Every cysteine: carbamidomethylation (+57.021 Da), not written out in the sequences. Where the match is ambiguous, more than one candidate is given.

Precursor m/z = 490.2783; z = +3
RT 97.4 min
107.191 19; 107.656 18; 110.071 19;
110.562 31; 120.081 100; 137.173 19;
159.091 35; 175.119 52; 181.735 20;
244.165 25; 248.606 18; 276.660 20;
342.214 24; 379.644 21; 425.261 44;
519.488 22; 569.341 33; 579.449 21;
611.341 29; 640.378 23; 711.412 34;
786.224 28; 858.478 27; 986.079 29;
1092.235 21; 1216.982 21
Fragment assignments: 110.071 = imm H; 120.081 = imm F; 159.091 = imm W; 175.119 = y1; 276.660 = b5-NH3²⁺; 425.261 = y3; 569.341 = b5; 611.341 = y4; 640.378 = b6; 711.412 = b7; 858.478 = b8
Proposed peptide: RLLGEAAFWLHR
Conf.: very high, 99%
Modified residues: none; Precursor error: +2.2 ppm; Intensity explained: 55%; Bond coverage: 6 of 11; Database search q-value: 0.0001; Source protein: UDP-glucuronosyltransferase (UGT1A1, A0A671XNX3); Precursor neutral mass: 1467.813 Da; Residues the ladder does not order: R1-E5, L10-H11

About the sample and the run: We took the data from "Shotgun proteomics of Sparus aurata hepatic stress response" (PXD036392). The biological source of the sample is Sparus aurata. Liver proteins extracted in urea/thiourea/CHAPS, cleaned up, SP3 digestion with Trypsin/LysC; 500 ng peptides on nanoLC (50 cm C18 EASY-Spray) coupled to Q Exactive, positive-mode DDA top-10 HCD, label-free. Recorded for this sample: material: liver; trial: overcrowding; time: 54 days. The enzyme used for digestion was trypsin. Acquired on Q Exactive.